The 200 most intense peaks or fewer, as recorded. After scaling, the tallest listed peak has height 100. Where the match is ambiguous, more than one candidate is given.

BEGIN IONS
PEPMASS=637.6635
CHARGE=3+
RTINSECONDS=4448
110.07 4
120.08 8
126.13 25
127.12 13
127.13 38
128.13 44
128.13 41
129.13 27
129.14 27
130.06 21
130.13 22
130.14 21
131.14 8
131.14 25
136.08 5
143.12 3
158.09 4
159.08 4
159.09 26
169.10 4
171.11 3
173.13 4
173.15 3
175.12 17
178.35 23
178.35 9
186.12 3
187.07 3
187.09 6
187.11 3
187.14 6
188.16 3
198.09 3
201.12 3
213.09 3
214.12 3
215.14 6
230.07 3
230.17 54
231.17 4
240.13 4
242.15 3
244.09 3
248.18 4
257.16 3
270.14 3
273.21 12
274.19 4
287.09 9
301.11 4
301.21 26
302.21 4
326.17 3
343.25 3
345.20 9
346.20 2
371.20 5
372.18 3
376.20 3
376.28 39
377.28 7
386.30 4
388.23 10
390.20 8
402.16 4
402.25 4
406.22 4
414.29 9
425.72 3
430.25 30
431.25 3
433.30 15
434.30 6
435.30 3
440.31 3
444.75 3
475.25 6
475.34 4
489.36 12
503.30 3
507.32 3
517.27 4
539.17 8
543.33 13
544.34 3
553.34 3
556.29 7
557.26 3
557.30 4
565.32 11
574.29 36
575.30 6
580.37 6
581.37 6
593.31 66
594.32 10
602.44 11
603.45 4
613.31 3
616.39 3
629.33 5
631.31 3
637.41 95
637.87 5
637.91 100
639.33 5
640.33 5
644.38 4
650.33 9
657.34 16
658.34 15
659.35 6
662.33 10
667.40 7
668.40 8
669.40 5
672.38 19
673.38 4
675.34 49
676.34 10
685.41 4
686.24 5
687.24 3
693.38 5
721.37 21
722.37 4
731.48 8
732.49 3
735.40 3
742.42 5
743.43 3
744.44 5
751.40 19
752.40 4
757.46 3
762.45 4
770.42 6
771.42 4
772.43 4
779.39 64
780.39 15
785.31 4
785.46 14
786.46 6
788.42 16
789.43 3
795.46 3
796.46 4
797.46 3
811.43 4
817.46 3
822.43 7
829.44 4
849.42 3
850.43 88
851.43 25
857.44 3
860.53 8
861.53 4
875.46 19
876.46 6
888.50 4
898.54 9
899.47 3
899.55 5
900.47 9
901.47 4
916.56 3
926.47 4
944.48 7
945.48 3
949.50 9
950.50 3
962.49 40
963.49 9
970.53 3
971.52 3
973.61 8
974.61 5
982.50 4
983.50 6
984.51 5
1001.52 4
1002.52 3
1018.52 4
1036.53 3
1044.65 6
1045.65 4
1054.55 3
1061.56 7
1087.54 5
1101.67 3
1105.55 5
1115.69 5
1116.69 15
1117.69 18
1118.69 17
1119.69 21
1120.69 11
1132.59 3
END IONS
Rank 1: [TMT6plex]-AEYWAVSSLTGENVR, near certain
Modified residues: a TMT 6/10/11-plex tag on the N-terminus; Elemental formula: C82[13C]4H132N21[15N]O27; Calculated monoisotopic mass: 1909.9737 Da; Precursor error: -2.6 ppm; Precursor neutral mass: 1909.969 Da
Matched peaks: reporter ion 126.13; reporter ion 127.12; reporter ion 127.13; reporter ion 128.13; reporter ion 128.13; reporter ion 129.13; reporter ion 129.14; reporter ion 130.13; reporter ion 130.14; reporter ion 131.14; reporter ion 131.14; immonium Y 136.08; int(AV-CO) 143.12; y1-NH3 158.09; int(TG) 159.08; immonium W 159.09; int(VS-H2O) 169.10; int(AV) 171.11; int(SL-CO) 173.13; y1 175.12; int(NV-CO) 186.12; int(GE) 187.07; int(VS) 187.11; int(LT-CO) 187.14; int(SL) 201.12; int(NV) 214.12; int(LT) 215.14; cleaved tag 230.17; cleaved tag isotope 231.17; int(EN) 244.09; y2-NH3 257.16; a1 273.21; y2 274.19; int(GEN) 301.11; b1 301.21; b1 isotope 302.21; y3-NH3 371.20; y3 388.23; int(TGEN) 402.16; a2 402.25; b2 430.25; b2 isotope 431.25; y4 517.27; y5-NH3 557.26; a3 565.32; y5 574.29; y5 isotope 575.30; b3 593.31; b3 isotope 594.32; y6 675.34; y6 isotope 676.34; a4 751.40; a4 isotope 752.40; y7-H2O 770.42; y7-H2O isotope 771.42; y7-H2O 2nd isotope 772.43; b4 779.39; b4 isotope 780.39; y7 788.42; y7 isotope 789.43; a5 822.43; b5 850.43; b5 isotope 851.43; y8-H2O 857.44; y8 875.46; y8 isotope 876.46; y9-H2O 944.48; y9-H2O isotope 945.48; b6 949.50; b6 isotope 950.50; y9 962.49; y9 isotope 963.49; b7-H2O 1018.52; b7 1036.53; y10 1061.56; b8-H2O 1105.55; y11 1132.59
Apparently also in the isolation window: [TMT6plex]-DPNTIETLQSFGK[TMT6plex] [z=3] - y1 376.28; y2 433.30; b3 556.29; y3 580.37; b4 657.34; y4 667.40; y5 795.46; b6 899.47

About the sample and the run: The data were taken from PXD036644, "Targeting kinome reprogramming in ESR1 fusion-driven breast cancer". Species in the dataset: Homo sapiens and Mus musculus. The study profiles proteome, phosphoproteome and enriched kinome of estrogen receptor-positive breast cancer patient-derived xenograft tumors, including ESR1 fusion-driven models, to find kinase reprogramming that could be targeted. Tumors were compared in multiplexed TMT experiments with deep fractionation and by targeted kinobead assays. Conditions of this sample: material: patient-derived xenograft tumor; clinical group: ER-positive breast cancer; fraction: 05. The enzyme used for digestion was trypsin. MS instrument: LTQ Orbitrap | fragmentation: HCD.